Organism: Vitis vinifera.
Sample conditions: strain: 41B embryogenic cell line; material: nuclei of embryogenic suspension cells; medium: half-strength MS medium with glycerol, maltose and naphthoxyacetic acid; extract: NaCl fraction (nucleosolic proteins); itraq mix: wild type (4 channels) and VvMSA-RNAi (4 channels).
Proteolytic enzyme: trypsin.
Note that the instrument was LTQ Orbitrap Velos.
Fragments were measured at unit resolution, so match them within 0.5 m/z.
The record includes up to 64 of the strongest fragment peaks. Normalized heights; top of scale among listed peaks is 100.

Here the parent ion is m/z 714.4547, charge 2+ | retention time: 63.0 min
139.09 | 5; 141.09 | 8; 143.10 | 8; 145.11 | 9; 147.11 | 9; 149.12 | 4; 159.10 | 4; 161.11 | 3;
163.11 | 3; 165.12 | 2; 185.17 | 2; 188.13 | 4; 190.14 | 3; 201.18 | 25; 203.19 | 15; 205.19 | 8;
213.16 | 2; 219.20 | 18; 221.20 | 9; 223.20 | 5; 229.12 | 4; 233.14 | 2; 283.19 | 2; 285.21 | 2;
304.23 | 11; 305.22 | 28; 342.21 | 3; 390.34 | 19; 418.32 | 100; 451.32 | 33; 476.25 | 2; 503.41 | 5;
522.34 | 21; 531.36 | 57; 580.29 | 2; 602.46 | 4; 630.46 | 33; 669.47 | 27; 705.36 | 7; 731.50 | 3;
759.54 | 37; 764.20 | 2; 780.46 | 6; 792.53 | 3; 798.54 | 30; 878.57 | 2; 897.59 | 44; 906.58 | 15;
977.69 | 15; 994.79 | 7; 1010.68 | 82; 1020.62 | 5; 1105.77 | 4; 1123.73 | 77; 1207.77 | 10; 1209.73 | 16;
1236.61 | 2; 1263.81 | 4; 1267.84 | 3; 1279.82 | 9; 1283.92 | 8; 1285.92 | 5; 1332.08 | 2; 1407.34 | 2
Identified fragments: 451.32 y1 +K[+304.2054], 522.34 y2 +A, 669.47 y3 +F, 798.54 y4 +E, 897.59 y5 +V, 1010.68 y6 +I, 418.32 b1 +[+304.2054]-I, 531.36 b2 +I, 630.46 b3 +V, 759.54 b4 +E, 906.58 b5 +F, 977.69 b6 +A, 780.46 y4-H2O, 390.34 a1, 503.41 a2, 602.46 a3, 731.50 a4, 878.57 a5
Call: [+304.2054]-IIVEFAK[+304.2054], 0.98
Molecular formula: C54[13C]14H114N14[15N]2O16; Precursor mass error: -4.2 ppm; Matched intensity: 59%; Cleavages seen: 6 of 6; Order not shown by the fragments: none